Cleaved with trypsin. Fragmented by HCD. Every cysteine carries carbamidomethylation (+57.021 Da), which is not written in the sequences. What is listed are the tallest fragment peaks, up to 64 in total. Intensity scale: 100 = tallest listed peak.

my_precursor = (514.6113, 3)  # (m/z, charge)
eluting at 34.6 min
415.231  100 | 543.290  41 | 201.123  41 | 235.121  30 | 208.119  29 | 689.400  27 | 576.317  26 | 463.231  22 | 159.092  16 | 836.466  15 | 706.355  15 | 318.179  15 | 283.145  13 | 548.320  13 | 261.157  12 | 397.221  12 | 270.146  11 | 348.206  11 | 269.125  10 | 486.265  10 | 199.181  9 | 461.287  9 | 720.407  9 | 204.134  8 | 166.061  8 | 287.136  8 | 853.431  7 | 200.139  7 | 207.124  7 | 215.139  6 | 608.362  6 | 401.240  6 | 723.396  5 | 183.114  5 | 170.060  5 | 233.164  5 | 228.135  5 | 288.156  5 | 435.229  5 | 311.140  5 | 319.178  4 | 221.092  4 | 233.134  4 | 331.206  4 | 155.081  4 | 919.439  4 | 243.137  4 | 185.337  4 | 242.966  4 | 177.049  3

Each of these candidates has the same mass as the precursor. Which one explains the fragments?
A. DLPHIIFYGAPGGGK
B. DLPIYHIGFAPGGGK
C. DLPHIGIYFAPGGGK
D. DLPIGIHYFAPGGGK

A fits best. For the b and y ions, the match counts are 13 for A, 6 for B, 8 for C and 6 for D.

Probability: 0.99
Annotation: y(2) (204.134); y(3) (261.157); y(4) (318.179); y(5) (415.231); y(5)++ (208.119); y(6) (486.265); y(7) (543.290); y(8) (706.355); y(9) (853.431); b(4) (463.231); b(5) (576.317); b(6) (689.400); b(7) (836.466); a(2) (201.123); a(5) (548.320); internal PG (155.081); internal PH-CO (207.124); internal YG (221.092); internal PH (235.121); internal PGGG (269.125); internal FY-CO (283.145); internal FY (311.140); internal LPH (348.206); internal LPHI (461.287)